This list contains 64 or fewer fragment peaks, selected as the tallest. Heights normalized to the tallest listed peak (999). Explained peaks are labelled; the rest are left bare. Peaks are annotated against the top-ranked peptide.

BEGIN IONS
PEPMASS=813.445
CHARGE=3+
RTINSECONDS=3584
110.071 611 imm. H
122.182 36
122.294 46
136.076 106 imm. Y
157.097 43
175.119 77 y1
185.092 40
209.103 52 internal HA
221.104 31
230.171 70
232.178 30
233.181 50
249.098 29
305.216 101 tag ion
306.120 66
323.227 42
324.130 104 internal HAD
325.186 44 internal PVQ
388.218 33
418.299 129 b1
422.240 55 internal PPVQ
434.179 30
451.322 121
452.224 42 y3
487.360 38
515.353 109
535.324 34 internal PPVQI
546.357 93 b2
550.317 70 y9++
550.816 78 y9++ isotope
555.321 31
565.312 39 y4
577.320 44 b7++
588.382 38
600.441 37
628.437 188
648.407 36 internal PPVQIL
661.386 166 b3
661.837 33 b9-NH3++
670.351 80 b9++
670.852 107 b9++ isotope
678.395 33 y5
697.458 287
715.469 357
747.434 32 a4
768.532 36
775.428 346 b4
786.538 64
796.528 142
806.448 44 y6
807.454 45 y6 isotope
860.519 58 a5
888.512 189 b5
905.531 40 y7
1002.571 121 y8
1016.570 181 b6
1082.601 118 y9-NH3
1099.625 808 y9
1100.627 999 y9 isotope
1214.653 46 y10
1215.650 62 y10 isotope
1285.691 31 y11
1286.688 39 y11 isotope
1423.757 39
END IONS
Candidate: [+304.2071]-LQDNIQHADPPVQILYNR
Match confidence: 0.99
Explained intensity: 72%
Cleavages seen: 16 of 17
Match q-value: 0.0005
Observed mass: 2437.313 Da
Termini: one end was not made by the enzyme
Stretches of unproven order: Y16-N17

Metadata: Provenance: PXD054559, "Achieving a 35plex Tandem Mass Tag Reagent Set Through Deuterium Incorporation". Sample source (organism): Homo sapiens. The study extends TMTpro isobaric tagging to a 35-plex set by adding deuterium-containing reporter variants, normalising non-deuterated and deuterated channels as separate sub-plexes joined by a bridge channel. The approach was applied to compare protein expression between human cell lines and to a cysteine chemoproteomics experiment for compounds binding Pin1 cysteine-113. Conditions of this sample: material: cells. Proteolysis was carried out with trypsin. How were the ions fragmented? By HCD.